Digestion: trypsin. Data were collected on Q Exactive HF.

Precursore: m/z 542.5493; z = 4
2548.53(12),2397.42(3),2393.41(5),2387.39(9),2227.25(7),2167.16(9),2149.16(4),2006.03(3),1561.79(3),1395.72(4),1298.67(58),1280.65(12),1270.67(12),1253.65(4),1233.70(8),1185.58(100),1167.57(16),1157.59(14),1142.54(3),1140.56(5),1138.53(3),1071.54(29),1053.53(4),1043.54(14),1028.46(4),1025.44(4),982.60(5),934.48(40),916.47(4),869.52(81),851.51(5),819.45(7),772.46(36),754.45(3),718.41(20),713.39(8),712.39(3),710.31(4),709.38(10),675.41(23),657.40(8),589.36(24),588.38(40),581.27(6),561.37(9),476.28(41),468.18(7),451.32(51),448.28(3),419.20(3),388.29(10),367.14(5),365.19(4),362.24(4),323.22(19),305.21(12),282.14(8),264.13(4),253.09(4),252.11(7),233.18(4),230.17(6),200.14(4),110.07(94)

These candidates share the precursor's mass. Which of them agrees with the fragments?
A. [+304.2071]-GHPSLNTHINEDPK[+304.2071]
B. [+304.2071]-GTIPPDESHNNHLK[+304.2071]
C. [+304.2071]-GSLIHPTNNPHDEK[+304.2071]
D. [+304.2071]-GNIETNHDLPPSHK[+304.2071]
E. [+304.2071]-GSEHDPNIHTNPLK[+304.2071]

Best fit: D
The matched b and y ions number 2 for A, 2 for B, 4 for C, 14 for D and 2 for E.

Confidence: firm, 99%
What each peak is: 110.07 imm H, 252.11 internal NH, 253.09 internal HD, 264.13 internal PPS-H2O, 282.14 internal PPS, 305.21 whole tag, 362.24 b1+, 367.14 internal NHD, 419.20 internal PPSH, 448.28 a2+, 451.32 y1+, 468.18 internal TNHD, 476.28 b2+, 561.37 a3+, 588.38 y2+, 589.36 b3+, 657.40 y3-H2O+, 675.41 y3+, 718.41 b4+, 754.45 y4-H2O+, 772.46 y4+, 819.45 b5+, 851.51 y5-H2O+, 869.52 y5+, 916.47 b6-NH3+, 982.60 y6+, 1053.53 b7-NH3+, 1157.59 a8+, 1167.57 b8-H2O+, 1185.58 b8+, 1270.67 a9+, 1280.65 b9-H2O+, 1298.67 b9+, 1395.72 b10+, 1561.79 b12-H2O+, 2167.16 precursor+